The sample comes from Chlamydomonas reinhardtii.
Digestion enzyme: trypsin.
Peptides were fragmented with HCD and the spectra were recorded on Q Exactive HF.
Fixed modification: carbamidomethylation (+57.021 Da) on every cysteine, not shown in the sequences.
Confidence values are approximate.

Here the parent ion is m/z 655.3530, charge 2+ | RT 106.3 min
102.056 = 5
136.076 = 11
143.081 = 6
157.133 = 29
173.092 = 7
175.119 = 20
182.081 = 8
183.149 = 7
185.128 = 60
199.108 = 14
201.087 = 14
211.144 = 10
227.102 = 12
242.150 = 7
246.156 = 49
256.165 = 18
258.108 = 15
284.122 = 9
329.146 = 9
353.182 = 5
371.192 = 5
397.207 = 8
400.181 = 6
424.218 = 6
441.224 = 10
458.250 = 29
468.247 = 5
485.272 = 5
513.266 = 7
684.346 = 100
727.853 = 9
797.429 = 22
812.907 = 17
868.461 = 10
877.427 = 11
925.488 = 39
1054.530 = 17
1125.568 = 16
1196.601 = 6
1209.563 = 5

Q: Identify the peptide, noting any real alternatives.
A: LAAEGALPEPWR
Reliability: 0.99
Other contenders: none

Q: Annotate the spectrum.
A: 175.119 [y1], 458.250 [y3], 684.346 [y5], 797.429 [y6], 868.461 [y7], 925.488 [y8], 1054.530 [y9], 1125.568 [y10], 1196.601 [y11], 185.128 [b2], 256.165 [b3], 513.266 [b6], 441.224 [y3-NH3], 424.218 [b5-H2O], 157.133 [a2], 485.272 [a6], 143.081 [internal-AA], 173.092 [internal-AE-CO], 183.149 [internal-LP-CO], 199.108 [internal-PE-CO], 201.087 [internal-AE], 211.144 [internal-LP], 227.102 [internal-PE], 242.150 [internal-GAL], 258.108 [internal-AEG], 329.146 [internal-AAEG], 371.192 [internal-EGAL], 102.056 [imm(E)]

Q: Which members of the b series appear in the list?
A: b2, b3 and b6.

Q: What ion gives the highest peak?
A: m/z: 684.346 | Ion: y5 | Description: the last 5 residues (PEPWR), charge 1+

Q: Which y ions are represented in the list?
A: y1, y3, y5, y6, y7, y8, y9, y10 and y11.